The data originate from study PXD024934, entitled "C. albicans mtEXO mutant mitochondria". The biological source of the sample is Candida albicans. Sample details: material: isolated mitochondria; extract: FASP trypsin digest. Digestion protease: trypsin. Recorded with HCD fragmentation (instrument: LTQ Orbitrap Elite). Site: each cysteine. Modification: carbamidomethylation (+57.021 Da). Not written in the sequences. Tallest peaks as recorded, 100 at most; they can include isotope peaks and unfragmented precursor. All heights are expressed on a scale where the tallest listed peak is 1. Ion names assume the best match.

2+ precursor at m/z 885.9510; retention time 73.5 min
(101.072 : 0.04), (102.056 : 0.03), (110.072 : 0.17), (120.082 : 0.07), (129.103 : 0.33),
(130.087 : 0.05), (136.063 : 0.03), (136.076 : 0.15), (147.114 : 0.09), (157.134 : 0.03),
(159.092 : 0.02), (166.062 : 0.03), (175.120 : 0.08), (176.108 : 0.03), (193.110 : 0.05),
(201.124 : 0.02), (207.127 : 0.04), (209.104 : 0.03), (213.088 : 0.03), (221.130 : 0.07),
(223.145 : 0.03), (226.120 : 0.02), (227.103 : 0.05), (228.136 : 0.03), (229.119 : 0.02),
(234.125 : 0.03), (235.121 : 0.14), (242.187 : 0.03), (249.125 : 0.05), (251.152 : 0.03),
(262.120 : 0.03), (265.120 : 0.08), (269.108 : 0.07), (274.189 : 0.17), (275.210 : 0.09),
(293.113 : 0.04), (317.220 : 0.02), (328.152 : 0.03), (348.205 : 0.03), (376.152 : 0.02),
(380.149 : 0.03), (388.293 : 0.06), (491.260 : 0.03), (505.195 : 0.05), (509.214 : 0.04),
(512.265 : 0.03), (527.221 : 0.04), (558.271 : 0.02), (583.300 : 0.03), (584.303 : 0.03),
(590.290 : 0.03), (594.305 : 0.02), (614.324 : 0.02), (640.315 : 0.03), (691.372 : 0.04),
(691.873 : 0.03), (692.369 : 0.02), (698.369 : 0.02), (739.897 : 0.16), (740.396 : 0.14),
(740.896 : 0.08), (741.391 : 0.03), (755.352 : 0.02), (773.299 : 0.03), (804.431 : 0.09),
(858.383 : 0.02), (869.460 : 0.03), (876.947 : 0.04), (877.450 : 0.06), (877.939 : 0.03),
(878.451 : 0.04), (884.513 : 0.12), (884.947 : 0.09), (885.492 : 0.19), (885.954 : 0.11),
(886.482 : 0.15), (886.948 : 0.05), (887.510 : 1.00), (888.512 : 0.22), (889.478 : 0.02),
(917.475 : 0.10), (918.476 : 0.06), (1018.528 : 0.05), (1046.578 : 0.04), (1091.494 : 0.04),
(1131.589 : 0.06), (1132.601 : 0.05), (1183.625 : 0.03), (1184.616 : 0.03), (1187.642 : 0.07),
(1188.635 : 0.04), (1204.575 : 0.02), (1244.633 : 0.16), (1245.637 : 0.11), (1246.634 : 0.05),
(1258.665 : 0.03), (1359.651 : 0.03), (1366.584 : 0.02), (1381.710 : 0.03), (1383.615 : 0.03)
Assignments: 129.103 is y(1)-H2O, 110.072 is imm. H, 739.897 is y(12)^2, 136.076 is imm. Y, 740.396 is y(12)^2+i, 885.954 is precursor^2, 147.114 is y(1), 275.210 is y(2), 265.120 is a(2), 740.896 is y(12)^2+2i, 877.450 is precursor-NH3^2, 1131.589 is y(9), 388.293 is y(3), 130.087 is y(1)-NH3, 1132.601 is y(9)+i, 101.072 is imm. Q, 527.221 is b(4), 509.214 is b(4)-H2O, 691.372 is y(11)^2, 293.113 is b(2), 876.947 is precursor-H2O^2, 691.873 is y(11)^2+i, 1383.615 is b(11), 348.205 is int PHL, 1381.710 is y(11), 102.056 is a(1), 640.315 is b(5), 614.324 is y(10)-NH3^2, 1366.584 is b(11)-NH3, 692.369 is y(11)^2+2i, 889.478 is y(7), 159.092 is imm. W
Sequence: EYPHLNQWAEDIKK
Match confidence: confident, 99%
Precursor mass error: +7.8 ppm
Bonds covered: 8 of 13
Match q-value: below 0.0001
Residues the ladder does not order: E1-Y2, N6-Q7, W8-D11